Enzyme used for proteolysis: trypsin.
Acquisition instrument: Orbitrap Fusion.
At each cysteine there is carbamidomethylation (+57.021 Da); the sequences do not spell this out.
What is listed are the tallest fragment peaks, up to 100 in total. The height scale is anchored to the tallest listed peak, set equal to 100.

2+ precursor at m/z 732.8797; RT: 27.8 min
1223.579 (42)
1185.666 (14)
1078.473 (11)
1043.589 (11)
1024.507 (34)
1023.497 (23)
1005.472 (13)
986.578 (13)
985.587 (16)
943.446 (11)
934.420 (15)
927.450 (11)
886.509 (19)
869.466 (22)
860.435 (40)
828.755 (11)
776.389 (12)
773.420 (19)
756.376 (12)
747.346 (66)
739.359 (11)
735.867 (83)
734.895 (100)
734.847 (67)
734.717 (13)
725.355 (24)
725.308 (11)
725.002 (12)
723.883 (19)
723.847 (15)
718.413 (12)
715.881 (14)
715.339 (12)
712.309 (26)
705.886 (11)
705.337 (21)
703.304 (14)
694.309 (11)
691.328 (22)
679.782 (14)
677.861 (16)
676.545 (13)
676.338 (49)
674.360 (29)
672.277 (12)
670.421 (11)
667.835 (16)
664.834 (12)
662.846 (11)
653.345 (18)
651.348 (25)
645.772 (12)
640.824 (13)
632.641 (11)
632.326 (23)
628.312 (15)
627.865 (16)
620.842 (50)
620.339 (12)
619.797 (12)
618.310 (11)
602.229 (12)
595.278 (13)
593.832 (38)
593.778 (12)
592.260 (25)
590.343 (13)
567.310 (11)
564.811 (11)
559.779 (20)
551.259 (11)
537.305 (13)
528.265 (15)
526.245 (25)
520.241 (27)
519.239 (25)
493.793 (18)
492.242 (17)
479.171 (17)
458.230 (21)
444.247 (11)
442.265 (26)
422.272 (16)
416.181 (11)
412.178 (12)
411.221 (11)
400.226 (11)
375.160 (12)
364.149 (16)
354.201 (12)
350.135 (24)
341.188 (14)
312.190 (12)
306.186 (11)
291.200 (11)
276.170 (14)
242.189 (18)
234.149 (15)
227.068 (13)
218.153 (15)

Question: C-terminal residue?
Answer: Lysine [K].

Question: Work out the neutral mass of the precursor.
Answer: Multiplying (m/z − 1.00728) by 2 gives a neutral mass of 1463.745 Da.

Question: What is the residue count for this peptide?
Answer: It has 13 residues.

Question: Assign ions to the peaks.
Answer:
* 747.35 = y7
* 676.34 = y12(2+)
* 1223.58 = y11
* 860.44 = y8
* 442.27 = b4
* 519.24 = y5
* 632.33 = y6
* 1023.50 = y9
* 723.88 = prec-H2O(2+)
* 242.19 = b2
* 667.84 = y12-NH3(2+)
* 218.15 = y2
* 718.41 = b6

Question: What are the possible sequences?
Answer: LKAEYLDIADDAK
How sure: firm

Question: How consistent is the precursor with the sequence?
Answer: Calculated m/z: 732.8827; error: -4.0 ppm.